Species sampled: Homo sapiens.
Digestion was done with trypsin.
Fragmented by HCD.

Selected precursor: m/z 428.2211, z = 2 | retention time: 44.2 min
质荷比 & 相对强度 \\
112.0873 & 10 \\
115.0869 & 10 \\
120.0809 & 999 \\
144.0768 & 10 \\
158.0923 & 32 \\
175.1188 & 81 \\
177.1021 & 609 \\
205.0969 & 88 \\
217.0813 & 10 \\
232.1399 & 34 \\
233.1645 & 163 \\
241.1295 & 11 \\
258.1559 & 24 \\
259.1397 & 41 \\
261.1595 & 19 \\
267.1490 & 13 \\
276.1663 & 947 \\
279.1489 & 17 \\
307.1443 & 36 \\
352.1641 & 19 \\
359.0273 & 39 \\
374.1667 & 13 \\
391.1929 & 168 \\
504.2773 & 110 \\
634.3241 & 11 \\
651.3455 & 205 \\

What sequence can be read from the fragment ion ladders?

The 2+ precursor at m/z 428.2211 corresponds to a neutral mass of 854.428 Da.

From a start of water plus a proton (19.018), the y ions read from the C-terminal end:
y1 175.1188: +156.1010 = R
y2 276.1663: +101.0475 = T
y3 391.1929: +115.0266 = D
y4 504.2773: +113.0844 = L/I
y5 651.3455: +147.0682 = F
Mass difference, last y ion to MH+: 204.09 = perhaps F + G (order unknown)

Reading from the N-terminal end, the b series starts at a proton (1.007):
b2 205.0969: +204.0896 = perhaps F + G (order unknown)
b3 352.1641: +147.0672 = F

These singly charged ions give only part of the sequence: [gap 204.0896]FLDTR. Any L could be I.

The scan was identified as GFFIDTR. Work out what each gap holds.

204.0896: GF, 204.090 by calculation
The peptide's calculated mass is 854.429 Da.

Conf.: 0.99
Explained peaks: 112.0873 (R-NH3 immonium); 120.0809 (F immonium); 158.0923 (y1-NH3); 175.1188 (y1); 177.1021 (a2); 205.0969 (b2); 217.0813 (internal DT); 233.1645 (internal FI-CO); 258.1559 (y2-H2O); 259.1397 (y2-NH3); 261.1595 (internal FI); 276.1663 (y2); 352.1641 (b3); 374.1667 (y3-NH3); 391.1929 (y3); 504.2773 (y4); 634.3241 (y5-NH3); 651.3455 (y5)